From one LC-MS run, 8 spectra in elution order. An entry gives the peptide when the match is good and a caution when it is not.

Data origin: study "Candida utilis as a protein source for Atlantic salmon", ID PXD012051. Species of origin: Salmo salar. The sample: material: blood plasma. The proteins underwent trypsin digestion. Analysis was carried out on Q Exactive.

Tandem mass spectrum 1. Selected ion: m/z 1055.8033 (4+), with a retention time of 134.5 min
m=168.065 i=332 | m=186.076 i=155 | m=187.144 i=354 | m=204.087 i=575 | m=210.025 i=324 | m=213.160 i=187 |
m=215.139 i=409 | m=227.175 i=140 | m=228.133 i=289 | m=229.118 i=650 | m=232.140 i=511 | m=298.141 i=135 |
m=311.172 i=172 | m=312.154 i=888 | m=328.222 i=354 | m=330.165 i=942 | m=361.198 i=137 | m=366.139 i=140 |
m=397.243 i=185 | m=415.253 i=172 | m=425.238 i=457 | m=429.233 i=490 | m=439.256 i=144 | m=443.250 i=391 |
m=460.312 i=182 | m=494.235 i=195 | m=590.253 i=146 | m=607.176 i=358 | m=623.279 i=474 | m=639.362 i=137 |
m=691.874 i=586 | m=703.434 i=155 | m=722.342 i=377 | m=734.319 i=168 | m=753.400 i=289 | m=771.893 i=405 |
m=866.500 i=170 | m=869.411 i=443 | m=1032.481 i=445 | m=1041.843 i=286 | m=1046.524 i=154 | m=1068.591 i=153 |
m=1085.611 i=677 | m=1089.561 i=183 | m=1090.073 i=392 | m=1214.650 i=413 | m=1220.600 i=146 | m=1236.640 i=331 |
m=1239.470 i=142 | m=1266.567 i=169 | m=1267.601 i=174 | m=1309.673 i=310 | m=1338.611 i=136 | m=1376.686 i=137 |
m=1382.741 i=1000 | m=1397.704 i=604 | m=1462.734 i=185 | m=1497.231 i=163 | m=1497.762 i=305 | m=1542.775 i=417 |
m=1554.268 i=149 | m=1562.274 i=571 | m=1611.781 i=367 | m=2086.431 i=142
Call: IDTIVQTLLVEAEGTQETVSHNALLC(cam)PAEGPVEKDISLK at M+2, favoured; IDTIVQTLLVEAEGTQ(deam)ETVSHNALLC(cam)PAEGPVEKDISLK at M+1, outside chance; IDTIVQTLLVEAEGTQETVSHN(deam)ALLC(cam)PAEGPVEKDISLK at M+1, outside chance
Fragment matches for the first candidate: 460.312 (y4) | 703.434 (y6) | 1085.611 (y10) | 1214.650 (y11) | 429.233 (y12^3) | 1382.741 (y13) | 691.874 (y13^2) | 1542.775 (y14) | 771.893 (y14^2) | 1089.561 (y20^2) | 1497.231 (y28^2) | 229.118 (b2) | 330.165 (b3) | 443.250 (b4) | 1068.591 (y10-17) | 1309.673 (y24-17^2) | 312.154 (b3-18) | 425.238 (b4-18) | 753.400 (b7-18) | 866.500 (b8-18) | 415.253 (a4) | 187.144 (internal TI-28) | 213.160 (internal IV) | 215.139 (internal TI) | 227.175 (internal LL) | 228.133 (internal VQ) | 298.141 (internal PAE) | 328.222 (internal TLL)

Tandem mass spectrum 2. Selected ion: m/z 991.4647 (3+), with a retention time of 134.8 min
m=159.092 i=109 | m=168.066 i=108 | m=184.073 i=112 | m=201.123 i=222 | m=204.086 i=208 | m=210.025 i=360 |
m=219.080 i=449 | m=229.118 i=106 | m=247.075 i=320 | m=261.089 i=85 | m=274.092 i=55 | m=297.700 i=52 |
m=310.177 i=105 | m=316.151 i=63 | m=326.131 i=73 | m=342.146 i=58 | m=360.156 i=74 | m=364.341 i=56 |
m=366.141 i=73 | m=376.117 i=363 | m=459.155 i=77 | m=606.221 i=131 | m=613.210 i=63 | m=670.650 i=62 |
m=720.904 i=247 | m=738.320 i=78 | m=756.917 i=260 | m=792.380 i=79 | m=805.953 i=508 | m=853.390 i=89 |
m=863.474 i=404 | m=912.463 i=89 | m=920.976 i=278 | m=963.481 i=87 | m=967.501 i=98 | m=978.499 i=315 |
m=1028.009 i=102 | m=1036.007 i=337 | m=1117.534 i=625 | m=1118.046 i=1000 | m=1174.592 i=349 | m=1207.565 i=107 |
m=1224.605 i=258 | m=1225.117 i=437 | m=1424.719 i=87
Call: DMEFTIYDDDDVAPFLVGLEERPQR at M+2, probable
Fragment matches: 720.904 (y12^2) | 805.953 (y14^2) | 863.474 (y15^2) | 920.976 (y16^2) | 978.499 (y17^2) | 1036.007 (y18^2) | 1117.534 (y19^2) | 1224.605 (y21^2) | 247.075 (b2) | 376.117 (b3) | 967.501 (y8-17) | 912.463 (y16-17^2) | 606.221 (b5-18) | 219.080 (a2) | 261.089 (internal ME) | 1225.117 (y21^2 isotope)

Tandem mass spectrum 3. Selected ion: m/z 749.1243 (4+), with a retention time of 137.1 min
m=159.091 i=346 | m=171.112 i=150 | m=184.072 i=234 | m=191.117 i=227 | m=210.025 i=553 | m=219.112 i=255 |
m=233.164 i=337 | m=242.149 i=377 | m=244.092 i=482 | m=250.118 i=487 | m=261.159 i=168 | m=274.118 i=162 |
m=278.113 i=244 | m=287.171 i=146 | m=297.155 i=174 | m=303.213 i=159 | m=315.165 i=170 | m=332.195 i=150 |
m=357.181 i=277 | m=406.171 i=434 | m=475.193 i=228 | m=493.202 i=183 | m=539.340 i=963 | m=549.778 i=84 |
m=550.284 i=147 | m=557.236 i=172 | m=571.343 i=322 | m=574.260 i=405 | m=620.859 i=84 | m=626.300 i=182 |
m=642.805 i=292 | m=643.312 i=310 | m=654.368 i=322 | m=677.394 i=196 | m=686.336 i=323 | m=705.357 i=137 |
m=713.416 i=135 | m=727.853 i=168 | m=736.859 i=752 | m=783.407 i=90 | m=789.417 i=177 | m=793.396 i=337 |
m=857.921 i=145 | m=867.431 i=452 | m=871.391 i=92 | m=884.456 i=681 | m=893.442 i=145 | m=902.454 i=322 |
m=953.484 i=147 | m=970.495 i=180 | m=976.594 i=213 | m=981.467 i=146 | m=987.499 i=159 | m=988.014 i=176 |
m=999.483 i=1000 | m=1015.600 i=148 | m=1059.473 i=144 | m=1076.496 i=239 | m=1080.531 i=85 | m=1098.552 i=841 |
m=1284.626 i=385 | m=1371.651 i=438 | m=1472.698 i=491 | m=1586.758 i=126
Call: NYQSVLQDAGLAFITSWVDTEDHVRK at M+1, secure
Fragment matches: 303.213 (y2) | 539.340 (y4) | 654.368 (y5) | 783.407 (y6) | 884.456 (y7) | 999.483 (y8) | 1098.552 (y9) | 549.778 (y9^2) | 1284.626 (y10) | 1371.651 (y11) | 686.336 (y11^2) | 1472.698 (y12) | 736.859 (y12^2) | 793.396 (y13^2) | 902.454 (y15^2) | 987.499 (y17^2) | 1080.531 (y19^2) | 278.113 (b2) | 406.171 (b3) | 493.202 (b4) | 705.357 (b6) | 1076.496 (b10) | 867.431 (y7-17) | 981.467 (y8-18) | 727.853 (y12-18^2) | 857.921 (y14-18^2) | 893.442 (y15-18^2) | 475.193 (b4-18) | 574.260 (b5-18) | 1059.473 (b10-17) | 250.118 (a2) | 171.112 (internal GL) | 191.117 (internal AF-28) | 219.112 (internal AF) | 233.164 (internal FI-28) | 242.149 (internal LQ) | 244.092 (internal QD) | 261.159 (internal FI) | 274.118 (internal SW) | 297.155 (internal QSV-18) | 315.165 (internal QSV) | 332.195 (internal LAF) | 159.091 (immonium W) | 550.284 (y9^2 isotope)

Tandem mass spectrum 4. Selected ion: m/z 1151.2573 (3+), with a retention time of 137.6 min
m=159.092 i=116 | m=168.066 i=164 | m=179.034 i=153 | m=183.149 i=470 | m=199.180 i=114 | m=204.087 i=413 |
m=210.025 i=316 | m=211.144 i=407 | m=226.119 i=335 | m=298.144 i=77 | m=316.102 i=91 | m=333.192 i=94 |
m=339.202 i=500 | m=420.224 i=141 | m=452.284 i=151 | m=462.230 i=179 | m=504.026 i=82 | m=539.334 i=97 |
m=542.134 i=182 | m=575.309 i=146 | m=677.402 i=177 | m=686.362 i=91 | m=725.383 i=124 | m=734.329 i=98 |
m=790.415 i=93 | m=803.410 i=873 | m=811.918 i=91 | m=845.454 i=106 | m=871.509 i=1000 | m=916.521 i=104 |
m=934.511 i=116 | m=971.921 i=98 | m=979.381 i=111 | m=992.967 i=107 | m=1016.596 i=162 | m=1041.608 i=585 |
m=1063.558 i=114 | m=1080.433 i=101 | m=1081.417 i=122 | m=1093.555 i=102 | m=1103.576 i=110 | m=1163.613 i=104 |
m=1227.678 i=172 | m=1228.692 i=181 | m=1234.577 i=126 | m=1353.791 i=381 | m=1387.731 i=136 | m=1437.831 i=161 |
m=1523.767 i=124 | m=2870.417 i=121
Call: ILVGSTDKFMASMGTNDSASPLWGLPLQLSWK at M+1, favoured; ILVGSTDKFMASMGTN(deam)DSASPLWGLPLQLSWK, outside chance
Fragment matches for the first candidate: 333.192 (y2) | 420.224 (y3) | 871.509 (y7) | 1041.608 (y9) | 1227.678 (y10) | 1437.831 (y12) | 686.362 (b7) | 1163.613 (b11) | 452.284 (b5-18) | 199.180 (a2) | 339.202 (internal PLQ) | 159.092 (immonium W) | 1228.692 (y10 isotope)

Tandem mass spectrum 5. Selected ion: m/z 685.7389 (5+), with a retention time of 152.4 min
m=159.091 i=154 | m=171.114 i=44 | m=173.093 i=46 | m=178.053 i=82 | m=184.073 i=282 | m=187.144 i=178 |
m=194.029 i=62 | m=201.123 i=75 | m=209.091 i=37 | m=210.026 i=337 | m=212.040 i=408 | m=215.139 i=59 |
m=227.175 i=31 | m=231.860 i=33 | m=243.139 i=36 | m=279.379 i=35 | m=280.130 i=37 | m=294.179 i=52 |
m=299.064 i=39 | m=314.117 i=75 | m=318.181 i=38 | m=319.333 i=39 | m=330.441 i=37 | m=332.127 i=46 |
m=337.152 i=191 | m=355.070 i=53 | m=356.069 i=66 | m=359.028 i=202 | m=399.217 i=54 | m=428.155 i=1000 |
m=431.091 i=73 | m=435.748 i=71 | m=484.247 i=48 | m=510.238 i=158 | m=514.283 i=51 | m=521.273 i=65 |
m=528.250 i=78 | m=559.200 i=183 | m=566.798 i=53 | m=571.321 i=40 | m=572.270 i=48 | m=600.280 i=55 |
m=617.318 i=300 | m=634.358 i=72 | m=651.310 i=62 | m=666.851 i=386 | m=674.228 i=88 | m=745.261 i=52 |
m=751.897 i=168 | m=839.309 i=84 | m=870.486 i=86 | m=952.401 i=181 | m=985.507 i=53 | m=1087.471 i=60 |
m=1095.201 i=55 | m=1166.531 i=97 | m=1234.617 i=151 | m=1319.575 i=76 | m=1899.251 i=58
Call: EAMLTILNDLHEDDYFGIVTFDHVISTWK at M+2, probable; EAMLTILN(deam)DLHEDDYFGIVTFDHVISTWK at M+1, outside chance
Fragment matches for the first candidate: 521.273 (y4) | 634.358 (y5) | 870.486 (y7) | 435.748 (y7^2) | 985.507 (y8) | 566.798 (y9^2) | 617.318 (y10^2) | 666.851 (y11^2) | 751.897 (y13^2) | 332.127 (b3) | 484.247 (y8-18^2) | 314.117 (b3-18) | 528.250 (b5-18) | 1234.617 (b11-17) | 173.093 (a2) | 318.181 (internal FGI) | 159.091 (immonium W)

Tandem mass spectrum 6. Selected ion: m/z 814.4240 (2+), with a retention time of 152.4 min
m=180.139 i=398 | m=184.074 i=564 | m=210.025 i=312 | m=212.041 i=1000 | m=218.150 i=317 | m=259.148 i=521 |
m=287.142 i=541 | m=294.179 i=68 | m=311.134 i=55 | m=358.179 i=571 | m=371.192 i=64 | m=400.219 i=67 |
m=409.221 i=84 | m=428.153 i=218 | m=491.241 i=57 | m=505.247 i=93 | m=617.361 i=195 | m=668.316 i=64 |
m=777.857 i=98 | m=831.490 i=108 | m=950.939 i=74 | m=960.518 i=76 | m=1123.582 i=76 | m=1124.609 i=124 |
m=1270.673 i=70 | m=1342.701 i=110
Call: (ac)-LMAFYETISQAIKA, probable
Fragment matches: 218.150 (y2) | 617.361 (y6) | 831.490 (y8) | 1270.673 (y11) | 287.142 (b2) | 358.179 (b3) | 505.247 (b4) | 668.316 (b5) | 259.148 (a2) | 400.219 (internal ISQA)

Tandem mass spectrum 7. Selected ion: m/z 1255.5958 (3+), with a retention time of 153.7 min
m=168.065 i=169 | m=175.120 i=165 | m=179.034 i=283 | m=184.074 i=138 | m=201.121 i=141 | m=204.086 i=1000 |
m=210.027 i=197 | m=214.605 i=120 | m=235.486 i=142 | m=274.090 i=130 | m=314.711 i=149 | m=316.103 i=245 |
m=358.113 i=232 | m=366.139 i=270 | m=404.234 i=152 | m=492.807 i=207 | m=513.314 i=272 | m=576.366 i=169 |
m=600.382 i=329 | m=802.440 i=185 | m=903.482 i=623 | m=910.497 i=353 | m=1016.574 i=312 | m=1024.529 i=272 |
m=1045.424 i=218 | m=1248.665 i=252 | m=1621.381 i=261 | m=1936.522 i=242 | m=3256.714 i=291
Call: QEGSYTVFAPTDEAFDGLTEQDITMLTSDVNVLR at M+2, uncertain
Fragment matches: 175.120 (y1) | 600.382 (y5) | 802.440 (y7) | 903.482 (y8) | 1016.574 (y9) | 1248.665 (y11)

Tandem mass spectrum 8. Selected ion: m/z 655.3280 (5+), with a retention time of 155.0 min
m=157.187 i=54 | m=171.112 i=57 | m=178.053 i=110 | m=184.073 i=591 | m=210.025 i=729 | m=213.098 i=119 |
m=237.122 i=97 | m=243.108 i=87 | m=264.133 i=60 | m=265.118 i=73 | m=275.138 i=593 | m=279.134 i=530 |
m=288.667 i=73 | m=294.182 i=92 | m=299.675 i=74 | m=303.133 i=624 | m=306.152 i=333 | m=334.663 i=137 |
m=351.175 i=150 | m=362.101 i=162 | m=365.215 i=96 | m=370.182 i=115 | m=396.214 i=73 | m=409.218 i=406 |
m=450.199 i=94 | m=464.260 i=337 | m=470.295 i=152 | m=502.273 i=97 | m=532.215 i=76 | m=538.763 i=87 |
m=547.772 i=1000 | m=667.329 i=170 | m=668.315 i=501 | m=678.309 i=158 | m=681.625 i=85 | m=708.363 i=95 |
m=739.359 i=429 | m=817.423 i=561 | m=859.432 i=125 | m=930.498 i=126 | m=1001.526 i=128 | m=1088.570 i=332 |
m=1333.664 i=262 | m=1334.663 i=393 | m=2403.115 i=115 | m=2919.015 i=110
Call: HGGVIM(ox)GAIGNAVGLMDDLVGGMSALSDLHAFK at M+3, probable
Fragment matches: 294.182 (y2) | 365.215 (y3) | 502.273 (y4) | 817.423 (y7) | 409.218 (y7^2) | 930.498 (y8) | 1001.526 (y9) | 1088.570 (y10) | 1333.664 (y13) | 667.329 (y13^2) | 351.175 (b4) | 464.260 (b5) | 306.152 (b6^2) | 668.315 (b7) | 334.663 (b7^2) | 739.359 (b8) | 370.182 (b8^2) | 547.772 (b12^2) | 299.675 (y5-17^2) | 708.363 (y14-17^2) | 538.763 (b12-18^2) | 171.112 (internal IG) | 243.108 (internal GNA) | 362.101 (internal MDD) | 1334.663 (y13 isotope)